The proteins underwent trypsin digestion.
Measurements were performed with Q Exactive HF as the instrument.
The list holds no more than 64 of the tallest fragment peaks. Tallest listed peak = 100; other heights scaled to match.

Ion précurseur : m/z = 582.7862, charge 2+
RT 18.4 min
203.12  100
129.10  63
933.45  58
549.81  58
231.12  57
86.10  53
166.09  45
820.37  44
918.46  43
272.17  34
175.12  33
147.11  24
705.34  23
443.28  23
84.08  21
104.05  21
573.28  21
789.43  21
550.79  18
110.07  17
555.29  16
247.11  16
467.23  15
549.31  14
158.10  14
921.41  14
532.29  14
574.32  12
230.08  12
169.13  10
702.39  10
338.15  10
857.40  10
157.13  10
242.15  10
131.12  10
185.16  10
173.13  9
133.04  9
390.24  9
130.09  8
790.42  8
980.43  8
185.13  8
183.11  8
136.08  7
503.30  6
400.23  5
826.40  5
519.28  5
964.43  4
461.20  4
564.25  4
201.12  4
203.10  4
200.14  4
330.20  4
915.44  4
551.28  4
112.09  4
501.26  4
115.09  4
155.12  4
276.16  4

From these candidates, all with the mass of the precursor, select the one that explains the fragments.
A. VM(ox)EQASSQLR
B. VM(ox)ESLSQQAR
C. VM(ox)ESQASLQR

Final answer: C, VM(ox)ESQASLQR. Matched b and y ions stand at 5 for A, 5 for B and 7 for C.

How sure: good
Peak assignments: 175.12 is y1, 503.30 is y4, 574.32 is y5, 702.39 is y6, 789.43 is y7, 918.46 is y8, 247.11 is b2, 183.11 is b2-CH4SO, 86.10 is imm(L/I), 104.05 is imm(M), 112.09 is imm(R-NH3)
Further peaks fit a co-eluting peptide: MVIDGEEKDK, charge 2, m/z 582.28; its peaks: 147.11 is y1, 231.12 is b2, 390.24 is y3, 519.28 is y4, 705.34 is y6, 820.37 is y7, 933.45 is y8